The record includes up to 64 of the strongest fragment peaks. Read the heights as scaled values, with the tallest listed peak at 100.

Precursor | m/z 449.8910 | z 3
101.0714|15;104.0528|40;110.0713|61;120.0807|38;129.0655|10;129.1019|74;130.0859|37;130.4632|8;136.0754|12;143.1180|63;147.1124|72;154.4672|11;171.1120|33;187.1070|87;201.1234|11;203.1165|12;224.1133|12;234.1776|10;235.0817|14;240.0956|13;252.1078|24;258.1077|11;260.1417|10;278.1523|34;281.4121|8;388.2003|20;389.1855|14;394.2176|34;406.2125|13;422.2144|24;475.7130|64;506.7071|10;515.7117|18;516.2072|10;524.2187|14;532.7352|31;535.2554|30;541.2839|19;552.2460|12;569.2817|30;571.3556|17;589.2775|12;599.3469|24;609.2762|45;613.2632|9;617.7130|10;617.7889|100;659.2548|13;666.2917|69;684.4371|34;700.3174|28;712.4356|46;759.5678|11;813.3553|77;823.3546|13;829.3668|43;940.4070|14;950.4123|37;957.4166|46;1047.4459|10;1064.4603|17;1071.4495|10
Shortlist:
* IGLNHFMEQMK	0.99
Chemical formula: C59H94N16O16S2
Intensity explained: 64%
Bond coverage: 10 of 10
Species: Blautia producta
Neutral mass: 1346.651 Da
Stretches of unproven order: none
Marked peaks:
101.0714|15 imm(Q);104.0528|40 imm(M);110.0713|61 imm(H);120.0807|38 imm(F);129.0655|10 ?;129.1019|74 y1-18;130.0859|37 y1-17;130.4632|8 ?;136.0754|12 ?;143.1180|63 a2;147.1124|72 y1;154.4672|11 ?;171.1120|33 b2;187.1070|87 ?;201.1234|11 ?;203.1165|12 ?;224.1133|12 NH-28 internal;234.1776|10 ?;235.0817|14 ?;240.0956|13 EQ-18 internal;252.1078|24 NH internal;258.1077|11 EQ internal;260.1417|10 y2-18;278.1523|34 y2;281.4121|8 ?;388.2003|20 y3-18;389.1855|14 y3-17;394.2176|34 ?;406.2125|13 y3;422.2144|24 GLNH internal;475.7130|64 y7^2;506.7071|10 ?;515.7117|18 ?;516.2072|10 ?;524.2187|14 y8-17^2;532.7352|31 y8^2;535.2554|30 y4;541.2839|19 ?;552.2460|12 ?;569.2817|30 ?;571.3556|17 ?;589.2775|12 y9^2;599.3469|24 ?;609.2762|45 y10-17^2;613.2632|9 ?;617.7130|10 ?;617.7889|100 y10^2;659.2548|13 ?;666.2917|69 y5;684.4371|34 ?;700.3174|28 ?;712.4356|46 ?;759.5678|11 ?;813.3553|77 y6;823.3546|13 ?;829.3668|43 ?;940.4070|14 ?;950.4123|37 y7;957.4166|46 ?;1047.4459|10 y8-17;1064.4603|17 y8;1071.4495|10 ?

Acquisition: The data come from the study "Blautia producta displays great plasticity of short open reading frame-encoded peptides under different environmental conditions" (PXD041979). The sample under study is from Blautia producta ATCC 27340 = DSM 2950. Conditions of this sample: strain: DSM 2950; genome: CP039126; material: cells; time: exponential phase; medium: YCFA; extract: low-molecular-weight fraction, basic depletion (ACN/TEAB). The protease used was trypsin. Fragmentation was done with HCD.